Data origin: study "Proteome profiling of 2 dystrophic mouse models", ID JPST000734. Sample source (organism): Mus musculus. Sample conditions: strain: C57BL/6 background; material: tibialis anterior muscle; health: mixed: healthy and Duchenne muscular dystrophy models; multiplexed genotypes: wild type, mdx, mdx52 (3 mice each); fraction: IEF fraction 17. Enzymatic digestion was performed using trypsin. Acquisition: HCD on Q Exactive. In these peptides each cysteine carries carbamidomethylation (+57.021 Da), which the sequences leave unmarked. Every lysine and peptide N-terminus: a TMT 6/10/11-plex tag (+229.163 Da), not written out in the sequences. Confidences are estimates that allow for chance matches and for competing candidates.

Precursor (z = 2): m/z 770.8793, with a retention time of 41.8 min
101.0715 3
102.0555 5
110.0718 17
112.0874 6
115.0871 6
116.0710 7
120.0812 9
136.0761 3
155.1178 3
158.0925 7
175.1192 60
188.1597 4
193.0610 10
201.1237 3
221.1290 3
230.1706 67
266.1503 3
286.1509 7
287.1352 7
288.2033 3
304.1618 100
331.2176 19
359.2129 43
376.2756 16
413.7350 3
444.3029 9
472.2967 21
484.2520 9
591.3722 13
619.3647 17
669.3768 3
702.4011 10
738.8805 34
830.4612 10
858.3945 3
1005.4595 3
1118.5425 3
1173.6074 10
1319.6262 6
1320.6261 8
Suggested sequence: EIFM[Oxidation]QVEDER
Confidence: toss-up, 60%
Close rivals: none
Observed mass: 1539.744 Da
Labelled peaks: y1 175.1192, y2 304.1618, b1 359.2129, b2 472.2967, b3 619.3647, y1-NH3 158.0925, y2-H2O 286.1509, y2-NH3 287.1352, y7-CH4SO 858.3945, y8-CH4SO 1005.4595, y9-CH4SO 1118.5425, b4-CH4SO 702.4011, b5-CH4SO 830.4612, a1 331.2176, a2 444.3029, a3 591.3722, precursor-CH4SO²⁺ 738.8805, imm(Q) 101.0715, imm(E) 102.0555, imm(R-NH3) 112.0874, imm(F) 120.0812, whole tag 230.1706